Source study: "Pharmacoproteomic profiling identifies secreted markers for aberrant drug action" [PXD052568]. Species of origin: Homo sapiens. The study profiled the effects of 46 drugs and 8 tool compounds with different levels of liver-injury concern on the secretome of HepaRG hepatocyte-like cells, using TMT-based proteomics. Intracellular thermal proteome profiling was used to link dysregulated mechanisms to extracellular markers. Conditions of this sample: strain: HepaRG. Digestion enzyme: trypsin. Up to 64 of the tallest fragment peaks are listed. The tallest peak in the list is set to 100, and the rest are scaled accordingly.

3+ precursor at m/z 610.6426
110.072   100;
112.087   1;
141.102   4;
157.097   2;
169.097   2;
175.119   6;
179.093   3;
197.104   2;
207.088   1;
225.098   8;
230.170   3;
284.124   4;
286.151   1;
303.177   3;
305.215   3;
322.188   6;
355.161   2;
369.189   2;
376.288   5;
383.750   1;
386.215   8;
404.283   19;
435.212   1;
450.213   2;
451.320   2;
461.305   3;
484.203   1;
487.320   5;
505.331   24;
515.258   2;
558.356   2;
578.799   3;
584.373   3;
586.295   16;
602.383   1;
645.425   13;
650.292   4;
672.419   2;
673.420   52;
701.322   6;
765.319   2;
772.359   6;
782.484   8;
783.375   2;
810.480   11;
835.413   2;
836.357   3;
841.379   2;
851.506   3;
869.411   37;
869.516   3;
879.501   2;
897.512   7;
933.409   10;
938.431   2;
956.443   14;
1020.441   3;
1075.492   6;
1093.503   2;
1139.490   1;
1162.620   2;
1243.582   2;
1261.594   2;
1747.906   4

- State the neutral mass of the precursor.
  1828.906 Da, the result of (m/z minus 1.00728) times 3.

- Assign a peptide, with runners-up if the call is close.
  [TMTpro]-VTPAHSPADAEM[Oxidation]GAR 99%

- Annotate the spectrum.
  110.072	Imm-H
673.420	b4
869.411	y9-CH4SO
505.331	b2
404.283	b1
586.295	y6-CH4SO
956.443	y10-CH4SO
645.425	a4
810.480	b5
933.409	y9
782.484	a5
225.098	internal-HS
386.215	y4-CH4SO
897.512	b6
175.119	y1
772.359	y8-CH4SO
701.322	y7-CH4SO
487.320	b2-H2O
376.288	a1
284.124	internal-PAD
141.102	internal-PA-CO
650.292	y6
869.516	a6
303.177	y3
836.357	y8
584.373	b3-H2O
305.215	tag ion
1020.441	y10
169.097	internal-PA
765.319	y7
879.501	b6-H2O
1261.594	y13-CH4SO
515.258	y5-CH4SO
197.104	internal-HS-CO
450.213	y4
355.161	internal-PADA
1162.620	b9-H2O
1093.503	y11-CH4SO
602.383	b3
484.203	internal-PADAE
1139.490	y11-H2O
112.087	Imm-R-NH3
207.088	internal-HS-H2O
286.151	y3-NH3

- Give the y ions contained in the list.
  y1, y3, y4, y6, y7, y8, y9 and y10.